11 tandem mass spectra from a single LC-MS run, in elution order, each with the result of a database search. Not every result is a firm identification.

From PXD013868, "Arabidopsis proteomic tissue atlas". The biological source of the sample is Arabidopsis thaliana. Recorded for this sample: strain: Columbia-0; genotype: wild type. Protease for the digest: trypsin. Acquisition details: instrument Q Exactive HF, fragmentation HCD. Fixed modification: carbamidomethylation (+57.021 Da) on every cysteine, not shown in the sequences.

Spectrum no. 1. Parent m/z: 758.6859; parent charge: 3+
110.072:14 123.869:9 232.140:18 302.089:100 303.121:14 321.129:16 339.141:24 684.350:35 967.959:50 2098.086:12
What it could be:
1. NSHPPEEDLRYETTVSADGR via the M+1 peak | 60%
2. another sequence or form | 40%
Measured neutral mass: 2273.036 Da (M+1 peak)
Annotated peaks:
ion	m/z
immonium H	110.072
y2	232.140
b3-H2O	321.129
b3	339.141
y12^2	684.350
y17^2	967.959

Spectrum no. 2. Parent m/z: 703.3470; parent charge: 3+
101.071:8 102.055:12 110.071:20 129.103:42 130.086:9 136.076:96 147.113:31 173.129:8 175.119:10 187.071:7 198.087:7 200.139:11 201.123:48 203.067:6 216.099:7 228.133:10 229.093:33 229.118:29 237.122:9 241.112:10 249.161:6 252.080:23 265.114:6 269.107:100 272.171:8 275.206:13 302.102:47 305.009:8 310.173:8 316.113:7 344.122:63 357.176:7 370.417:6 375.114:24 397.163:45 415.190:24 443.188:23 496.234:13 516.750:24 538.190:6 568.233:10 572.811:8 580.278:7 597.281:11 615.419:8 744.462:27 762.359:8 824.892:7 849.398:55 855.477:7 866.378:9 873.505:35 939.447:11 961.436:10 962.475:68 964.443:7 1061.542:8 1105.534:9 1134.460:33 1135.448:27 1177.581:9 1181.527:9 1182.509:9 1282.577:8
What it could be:
1. MHQVTYSDGDVEELNLKK via the M+2 peak | 99%
Mods: none
Chemical formula: C90H144N24O32S
Intensity explained: 45%
Cleavages seen: 11 of 17
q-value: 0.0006
Measured neutral mass: 2107.019 Da (M+2 peak)
Annotated peaks:
ion	m/z
immonium Q	101.071
immonium E	102.055
immonium H	110.071
y1-H2O	129.103
y1-NH3	130.086
immonium Y	136.076
y1	147.113
a2	241.112
b2	269.107
y2	275.206
int. ELN	357.176
int. SDGD	375.114
b3	397.163
b7-H2O^2	415.190
b4	496.234
y10^2	572.811
b5	597.281
y5	615.419
y6	744.462
y7	873.505
b10	1134.460

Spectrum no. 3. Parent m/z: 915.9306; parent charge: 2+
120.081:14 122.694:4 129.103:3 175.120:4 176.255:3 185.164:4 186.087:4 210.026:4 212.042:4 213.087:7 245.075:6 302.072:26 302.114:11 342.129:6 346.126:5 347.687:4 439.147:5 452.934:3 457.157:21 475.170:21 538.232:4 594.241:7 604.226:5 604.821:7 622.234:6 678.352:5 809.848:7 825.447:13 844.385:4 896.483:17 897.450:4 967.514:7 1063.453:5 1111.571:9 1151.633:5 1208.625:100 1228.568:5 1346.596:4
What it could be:
1. ETEDFPGSAASSSIIYR via the M+1 peak | 90%
Mods: none
Chemical formula: C79H120N20O30
Intensity explained: 70%
Cleavages seen: 7 of 16
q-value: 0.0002
Measured neutral mass: 1829.847 Da (M+1 peak)
Annotated peaks:
ion	m/z
immonium F	120.081
y1	175.120
b2-H2O	213.087
int. ED	245.075
b3-H2O	342.129
int. TED	346.126
b4-H2O	457.157
b4	475.170
a5	594.241
b5-H2O	604.226
y12^2	604.821
b5	622.234
y13^2	678.352
y7	825.447
y8	896.483
y9	967.514
y11	1111.571
y12	1208.625

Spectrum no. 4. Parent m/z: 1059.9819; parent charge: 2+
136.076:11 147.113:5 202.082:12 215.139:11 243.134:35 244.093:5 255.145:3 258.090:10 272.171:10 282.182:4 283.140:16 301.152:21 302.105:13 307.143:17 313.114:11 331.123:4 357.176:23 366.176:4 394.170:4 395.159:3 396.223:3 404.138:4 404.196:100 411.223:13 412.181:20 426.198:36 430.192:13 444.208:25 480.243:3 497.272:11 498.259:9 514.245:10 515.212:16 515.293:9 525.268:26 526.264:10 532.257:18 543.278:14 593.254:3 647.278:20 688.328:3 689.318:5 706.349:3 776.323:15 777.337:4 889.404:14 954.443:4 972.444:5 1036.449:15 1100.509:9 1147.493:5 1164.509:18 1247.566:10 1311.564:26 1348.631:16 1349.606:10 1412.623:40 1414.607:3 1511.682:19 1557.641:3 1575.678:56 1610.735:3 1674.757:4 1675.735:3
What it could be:
1. IENSVYTFQM(+15.99)LEDQPCK via the M+1 peak | 99%
Mods: oxidation on M10
Chemical formula: C91H140N22O32S2
Intensity explained: 79%
Cleavages seen: 15 of 16
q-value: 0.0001
Measured neutral mass: 2117.949 Da (M+1 peak)
Annotated peaks:
ion	m/z
immonium Y	136.076
y1	147.113
int. NS	202.082
a2	215.139
b2	243.134
int. EN	244.093
int. PC	258.090
int. NSV-H2O	283.140
int. NSV	301.152
y2	307.143
int. ENS-H2O	313.114
int. ENS	331.123
b3	357.176
y3	404.196
b4-H2O	426.198
int. ENSV	430.192
b4	444.208
y4-H2O	514.245
b5-H2O	525.268
y4	532.257
b5	543.278
y5	647.278
b6-H2O	688.328
b6-NH3	689.318
b6	706.349
y6	776.323
y7	889.404
b8	954.443
y8-CH4SO	972.444
y8	1036.449
y9-CH4SO	1100.509
y9-NH3	1147.493
y9	1164.509
y10-CH4SO	1247.566
y10	1311.564
y11	1412.623
y12-CH4SO	1511.682
y12-H2O	1557.641
y12	1575.678
y13	1674.757

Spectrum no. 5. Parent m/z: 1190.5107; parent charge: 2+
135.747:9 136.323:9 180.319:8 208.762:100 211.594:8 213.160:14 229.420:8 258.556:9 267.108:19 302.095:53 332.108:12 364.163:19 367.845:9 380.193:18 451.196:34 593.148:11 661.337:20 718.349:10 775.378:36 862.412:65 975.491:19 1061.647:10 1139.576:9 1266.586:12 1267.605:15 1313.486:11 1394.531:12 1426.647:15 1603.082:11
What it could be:
1. LVSCDDDFCYQISGGPLSGCK via the M+2 peak | 90%
Mods: only the fixed ones
Chemical formula: C99H152N26O36S3
Intensity explained: 40%
Cleavages seen: 9 of 20
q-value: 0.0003
Measured neutral mass: 2379.007 Da (M+2 peak)
Annotated peaks:
ion	m/z
b2	213.160
y3	364.163
y4	451.196
y6	661.337
y7	718.349
y8	775.378
y9	862.412
y10	975.491
y13	1426.647

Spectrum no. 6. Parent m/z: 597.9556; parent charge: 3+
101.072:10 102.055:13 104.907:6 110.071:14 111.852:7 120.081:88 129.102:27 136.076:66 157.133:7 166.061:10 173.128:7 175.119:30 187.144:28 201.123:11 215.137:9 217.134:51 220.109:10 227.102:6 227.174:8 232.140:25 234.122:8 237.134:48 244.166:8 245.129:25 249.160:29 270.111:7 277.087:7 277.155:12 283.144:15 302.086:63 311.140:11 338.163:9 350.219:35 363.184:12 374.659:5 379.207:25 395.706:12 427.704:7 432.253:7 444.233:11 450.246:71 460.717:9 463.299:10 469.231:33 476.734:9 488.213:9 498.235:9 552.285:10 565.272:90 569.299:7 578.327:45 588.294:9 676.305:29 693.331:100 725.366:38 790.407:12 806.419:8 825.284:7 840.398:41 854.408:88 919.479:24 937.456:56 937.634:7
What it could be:
1. VHLLDM(+15.99)EPFQDAFGR via the M+1 peak | 99%
Mods: oxidation on M6
Chemical formula: C80H119N21O24S
Intensity explained: 70%
Cleavages seen: 13 of 14
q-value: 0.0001
Measured neutral mass: 1790.845 Da (M+1 peak)
Annotated peaks:
ion	m/z
immonium Q	101.072
immonium E	102.055
immonium H	110.071
immonium F	120.081
y1	175.119
int. PF-CO	217.134
int. EP	227.102
int. LL	227.174
y2	232.140
b2	237.134
int. PF	245.129
int. M(+15.99)E	277.087
y5^2	283.144
y6-H2O^2	338.163
b3	350.219
b6^2	363.184
y3	379.207
b7^2	427.704
y4	450.246
y8-NH3^2	460.717
b4	463.299
y8^2	469.231
int. PFQD	488.213
y5	565.272
b5	578.327
y6-NH3	676.305
y6	693.331
b6	725.366
b7-CH4SO	790.407
y7	840.398
b7	854.408
y8	937.456

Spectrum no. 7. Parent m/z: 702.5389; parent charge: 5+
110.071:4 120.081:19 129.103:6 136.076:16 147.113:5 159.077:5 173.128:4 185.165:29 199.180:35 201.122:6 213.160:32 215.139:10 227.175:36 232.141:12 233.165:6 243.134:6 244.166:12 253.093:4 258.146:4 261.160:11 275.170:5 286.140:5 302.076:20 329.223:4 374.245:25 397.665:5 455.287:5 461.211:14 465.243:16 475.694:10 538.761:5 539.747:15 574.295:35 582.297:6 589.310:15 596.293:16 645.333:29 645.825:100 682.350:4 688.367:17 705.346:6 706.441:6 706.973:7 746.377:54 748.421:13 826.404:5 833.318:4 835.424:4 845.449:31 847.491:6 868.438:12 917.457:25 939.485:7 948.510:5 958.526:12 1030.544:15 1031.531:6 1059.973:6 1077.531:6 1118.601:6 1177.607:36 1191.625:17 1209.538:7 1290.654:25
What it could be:
1. GHHDDM(+15.99)LQTAELVHQSSTDAASSLLVTALNDGR via the M+3 peak | 85%
2. another sequence or form | 15%
Mods: oxidation on M6
Chemical formula: C144H233N45O55S
Intensity explained: 22%
Cleavages seen: 9 of 32
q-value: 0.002
Measured neutral mass: 3507.658 Da (M+3 peak)
Annotated peaks:
ion	m/z
immonium H	110.071
y2	232.141
y4	461.211
b8^2	475.694
y5	574.295
y6	645.333
b19^3	706.973
y7	746.377
y8	845.449
y9	958.526

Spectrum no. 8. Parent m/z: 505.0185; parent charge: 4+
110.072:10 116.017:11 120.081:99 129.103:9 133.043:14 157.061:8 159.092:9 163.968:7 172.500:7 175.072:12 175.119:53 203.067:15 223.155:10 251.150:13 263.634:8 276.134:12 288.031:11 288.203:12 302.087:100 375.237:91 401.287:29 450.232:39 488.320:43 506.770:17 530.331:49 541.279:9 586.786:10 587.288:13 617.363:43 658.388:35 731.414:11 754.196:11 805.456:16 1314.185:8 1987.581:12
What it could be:
1. HLPHLWDLCLNEITVR via the M+1 peak | 99%
Mods: only the fixed ones
Chemical formula: C91H142N26O24S
Intensity explained: 44%
Cleavages seen: 9 of 15
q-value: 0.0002
Measured neutral mass: 2016.045 Da (M+1 peak)
Annotated peaks:
ion	m/z
immonium H	110.072
immonium C(cam)	133.043
immonium W	159.092
y1	175.119
a2	223.155
b2	251.150
y3	375.237
b7^2	450.232
y4	488.320
b8^2	506.770
b9^2	586.786
b9^2 iso1	587.288
y5	617.363
y6	731.414

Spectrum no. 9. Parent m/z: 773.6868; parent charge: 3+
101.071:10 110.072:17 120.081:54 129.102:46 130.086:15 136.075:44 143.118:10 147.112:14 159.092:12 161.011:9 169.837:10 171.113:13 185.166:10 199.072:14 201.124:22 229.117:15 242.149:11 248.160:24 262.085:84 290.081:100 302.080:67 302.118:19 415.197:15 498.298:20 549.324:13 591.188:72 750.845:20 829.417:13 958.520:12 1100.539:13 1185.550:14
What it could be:
1. CEWDILSNGGPMQEMAHITK via the M+2 peak | 90%
Mods: only the fixed ones
Chemical formula: C98H153N27O32S3
Intensity explained: 61%
Cleavages seen: 7 of 19
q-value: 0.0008
Measured neutral mass: 2318.039 Da (M+2 peak)
Annotated peaks:
ion	m/z
immonium Q	101.071
immonium H	110.072
y1-H2O	129.102
y1-NH3	130.086
y1	147.112
immonium W	159.092
int. LS	201.124
int. DI	229.117
y2	248.160
a2	262.085
b2	290.081
int. WDI	415.197
y4	498.298
b4	591.188
y14^2	750.845
y7	829.417

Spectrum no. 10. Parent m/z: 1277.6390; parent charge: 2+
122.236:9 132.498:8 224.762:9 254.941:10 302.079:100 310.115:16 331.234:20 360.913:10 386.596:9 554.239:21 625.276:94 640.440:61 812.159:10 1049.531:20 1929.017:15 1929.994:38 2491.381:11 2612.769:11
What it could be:
1. GHDMLAPFTAGWQSADLDPLVIAK via the M+1 peak | 35%
2. GHDMLAPFTAGWQ(+0.98)SADLDPLVIAK | 20%
3. another sequence or form | 45%
Measured neutral mass: 2553.263 Da (M+1 peak)
Annotated peaks for the first candidate:
ion	m/z
b3	310.115
y3	331.234
b5	554.239
b6	625.276
y6	640.440
y18	1929.017

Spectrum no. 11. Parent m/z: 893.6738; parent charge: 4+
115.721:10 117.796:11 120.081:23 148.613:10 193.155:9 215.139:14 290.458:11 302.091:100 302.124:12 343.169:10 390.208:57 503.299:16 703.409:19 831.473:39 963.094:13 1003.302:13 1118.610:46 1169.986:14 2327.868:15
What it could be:
1. AEHFSRPAFDAEMSQFEN(+0.98)NEISSIQSLISQR via the M+2 peak | 30%
2. AEHFSRPAFDAEMSQFENN(+0.98)EISSIQSLISQR via the M+2 peak | 20%
3. AEHFSRPAFDAEMSQ(+0.98)FENNEISSIQSLISQR via the M+2 peak | 5%
4. another sequence or form | 45%
Measured neutral mass: 3570.666 Da (M+2 peak)
Annotated peaks for the first candidate:
ion	m/z
immonium F	120.081
y3	390.208
y4	503.299
y6	703.409
y7	831.473
y10	1118.610
b20^2	1169.986